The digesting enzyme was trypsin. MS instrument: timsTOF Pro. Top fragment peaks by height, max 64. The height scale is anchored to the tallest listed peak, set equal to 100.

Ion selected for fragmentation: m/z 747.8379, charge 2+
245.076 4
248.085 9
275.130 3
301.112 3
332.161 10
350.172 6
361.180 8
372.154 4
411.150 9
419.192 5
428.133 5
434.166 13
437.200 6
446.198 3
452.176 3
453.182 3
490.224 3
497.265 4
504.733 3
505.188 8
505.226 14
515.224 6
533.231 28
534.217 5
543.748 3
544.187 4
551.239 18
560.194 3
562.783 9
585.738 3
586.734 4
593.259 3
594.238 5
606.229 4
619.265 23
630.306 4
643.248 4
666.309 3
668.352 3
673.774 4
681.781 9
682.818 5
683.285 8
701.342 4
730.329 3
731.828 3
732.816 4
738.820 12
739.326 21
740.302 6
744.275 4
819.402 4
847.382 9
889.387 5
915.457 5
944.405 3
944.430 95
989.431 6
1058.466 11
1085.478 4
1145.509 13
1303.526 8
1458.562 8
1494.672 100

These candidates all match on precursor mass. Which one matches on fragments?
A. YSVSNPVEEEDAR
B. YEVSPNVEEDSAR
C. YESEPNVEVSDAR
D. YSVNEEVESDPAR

A, YSVSNPVEEEDAR. Matched b and y fragment ions: 11 for A, 1 for B, 3 for C and 4 for D.

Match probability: 0.99
Peaks accounted for: 245.076 int(ED); 332.161 b3-H2O; 350.172 b3; 361.180 y3; 419.192 b4-H2O; 437.200 b4; 490.224 y4; 533.231 b5-H2O; 534.217 b5-NH3; 551.239 b5; 619.265 y5; 666.309 y12 2+; 730.329 b7-NH3; 738.820 prec-H2O 2+; 739.326 prec-NH3 2+; 847.382 y7; 944.430 y8; 1058.466 y9; 1145.509 y10; 1303.526 b12-NH3; 1494.672 prec